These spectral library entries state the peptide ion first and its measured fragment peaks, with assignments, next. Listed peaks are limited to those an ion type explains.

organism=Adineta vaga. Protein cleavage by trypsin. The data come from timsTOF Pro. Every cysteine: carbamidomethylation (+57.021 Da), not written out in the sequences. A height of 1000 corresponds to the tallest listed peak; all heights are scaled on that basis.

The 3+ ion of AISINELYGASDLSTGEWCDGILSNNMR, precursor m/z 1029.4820
534.245		304 = y4
621.277		1000 = y5
683.305		270 = y11^2
734.362		728 = y6
741.415		237 = b7
847.453		139 = y7
886.469		182 = b8-H2O
904.474		481 = b8
1179.521		242 = y10
1329.690		186 = b13-H2O
1347.682		174 = b13
1575.768		212 = b16-NH3
1852.827		166 = y16
1967.870		142 = y17
2067.904		206 = b19
2182.939		309 = b20
2346.015		288 = y21
2459.117		133 = y22
Certainty: firm, 99%

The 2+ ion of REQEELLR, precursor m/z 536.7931
401.288		15 = y3
530.331		15 = y4
543.252		27 = b4
644.301		19 = a5
655.268		22 = b5-NH3
659.376		10 = y5
672.296		66 = b5
757.383		23 = a6
785.380		55 = b6
787.430		32 = y6
870.467		33 = a7
898.463		42 = b7
916.476		39 = y7
1072.577		1000 = precursor
Certainty: firm, 99%

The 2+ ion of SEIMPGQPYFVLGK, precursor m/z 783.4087
217.082		64 = b2
261.123		15 = int(PY)
317.219		40 = y3
330.166		346 = b3
374.176		20 = int(EIM)
416.290		12 = y4
461.206		30 = b4
507.264		29 = int(PYFV)
543.259		33 = int(PGQPY)
558.265		31 = b5
563.354		20 = y5
677.368		12 = int(PYFVLG)
690.328		68 = int(PGQPYF)
726.314		15 = b7-NH3
743.337		27 = b7
823.472		247 = y7
1008.550		99 = y9
1105.607		1000 = y10
1236.648		125 = y11
Certainty: firm, 99%

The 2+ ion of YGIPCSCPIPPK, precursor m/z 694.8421
341.219		175 = y3
505.157		54 = int(PCSC)
551.353		25 = y5
602.209		39 = int(PCSCP)
686.337		89 = precursor-NH3^2
715.288		193 = int(PCSCPI)
781.386		67 = y7-NH3
798.419		62 = y7
958.458		38 = y8
1055.501		1000 = y9
1145.530		37 = b10
1168.592		31 = y10
1225.609		28 = y11
Certainty: firm, 99%

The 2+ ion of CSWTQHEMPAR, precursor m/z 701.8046
326.184		15 = y3-NH3
343.211		74 = y3
416.140		27 = b3-H2O
425.703		13 = y7-H2O^2
434.154		22 = b3
474.248		83 = y4
517.190		23 = b4-H2O
535.203		51 = b4
603.292		81 = y5
621.792		34 = y10^2
622.292		35 = y10^2 isotope
663.254		16 = b5
740.351		206 = y6
782.310		21 = b6-H2O
851.378		18 = y7-NH3
868.407		94 = y7
901.361		15 = a7
911.345		16 = b7-H2O
929.361		41 = b7
969.457		120 = y8
1060.406		19 = b8
1138.510		33 = y9-NH3
1155.544		82 = y9
1224.558		15 = y10-H2O
1402.601		1000 = precursor
Certainty: firm, 99%